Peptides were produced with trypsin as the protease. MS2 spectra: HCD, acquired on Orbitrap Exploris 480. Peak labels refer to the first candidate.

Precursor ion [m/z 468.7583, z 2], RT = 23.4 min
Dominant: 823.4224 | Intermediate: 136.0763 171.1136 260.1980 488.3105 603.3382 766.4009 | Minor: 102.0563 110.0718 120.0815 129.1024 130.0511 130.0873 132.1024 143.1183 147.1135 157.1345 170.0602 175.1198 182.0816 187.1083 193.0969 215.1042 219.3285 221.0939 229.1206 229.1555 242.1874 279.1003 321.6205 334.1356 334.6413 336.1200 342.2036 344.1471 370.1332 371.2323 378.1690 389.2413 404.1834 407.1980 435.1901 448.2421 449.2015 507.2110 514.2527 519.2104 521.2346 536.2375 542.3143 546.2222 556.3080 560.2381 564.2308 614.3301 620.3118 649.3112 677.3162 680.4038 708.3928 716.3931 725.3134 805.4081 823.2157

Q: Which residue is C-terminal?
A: Residue: leucine or isoleucine (L/I).

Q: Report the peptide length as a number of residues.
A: Residues: 8.

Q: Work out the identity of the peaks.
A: [(102.0563, "imm(E)"), (120.0815, "imm(F)"), (132.1024, "y1+"), (187.1083, "b2+"), (242.1874, "y2-H2O+"), (260.1980, "y2+"), (344.1471, "int(DVE)"), (371.2323, "y3-H2O+"), (389.2413, "y3+"), (449.2015, "b4+"), (488.3105, "y4+"), (603.3382, "y5+"), (677.3162, "b6+"), (805.4081, "b7+")]

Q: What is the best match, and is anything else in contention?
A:
* VSFDVEKL: 99%

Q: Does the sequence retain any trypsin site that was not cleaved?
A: Yes, 1; the enzyme did not cut after K7.

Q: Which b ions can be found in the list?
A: b2, b4, b6 and b7.